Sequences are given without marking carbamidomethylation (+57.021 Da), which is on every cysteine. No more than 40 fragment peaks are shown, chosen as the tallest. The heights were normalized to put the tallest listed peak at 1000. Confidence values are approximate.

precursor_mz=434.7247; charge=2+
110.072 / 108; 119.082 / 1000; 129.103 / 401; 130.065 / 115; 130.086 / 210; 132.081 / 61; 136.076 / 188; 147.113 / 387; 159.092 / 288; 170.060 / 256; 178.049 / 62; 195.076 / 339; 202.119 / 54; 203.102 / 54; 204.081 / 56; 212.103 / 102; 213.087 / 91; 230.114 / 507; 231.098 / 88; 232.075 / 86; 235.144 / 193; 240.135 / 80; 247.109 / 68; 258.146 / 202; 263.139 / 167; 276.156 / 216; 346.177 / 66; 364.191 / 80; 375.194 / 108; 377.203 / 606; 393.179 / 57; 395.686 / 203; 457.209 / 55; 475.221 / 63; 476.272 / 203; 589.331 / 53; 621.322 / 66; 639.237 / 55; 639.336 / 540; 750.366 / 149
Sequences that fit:
#1 TQYVTEK [99%]
Monoisotopic mass: 867.4338 Da
Mass error: +1.2 ppm
Matched intensity: 61%
Cleavages seen: 5 of 6
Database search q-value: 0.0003
Marked peaks:
147.113 y1
276.156 y2
377.203 y3
476.272 y4
639.336 y5
230.114 b2
393.179 b3
129.103 y1-H2O
130.086 y1-NH3
258.146 y2-H2O
621.322 y5-H2O
750.366 y6-NH3
375.194 y6-H2O++
212.103 b2-H2O
213.087 b2-NH3
475.221 b4-NH3
202.119 a2
203.102 TE-CO internal
231.098 TE internal
235.144 YV-CO internal
263.139 YV internal
136.076 Imm-Y

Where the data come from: Sample: Salmo salar. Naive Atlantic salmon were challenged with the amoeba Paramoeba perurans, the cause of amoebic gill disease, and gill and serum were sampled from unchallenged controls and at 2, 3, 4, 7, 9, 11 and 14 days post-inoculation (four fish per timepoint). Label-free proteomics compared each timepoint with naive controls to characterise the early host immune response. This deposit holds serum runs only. Experimental condition: material: blood serum. Cleaved with trypsin. Acquired on Q Exactive with HCD.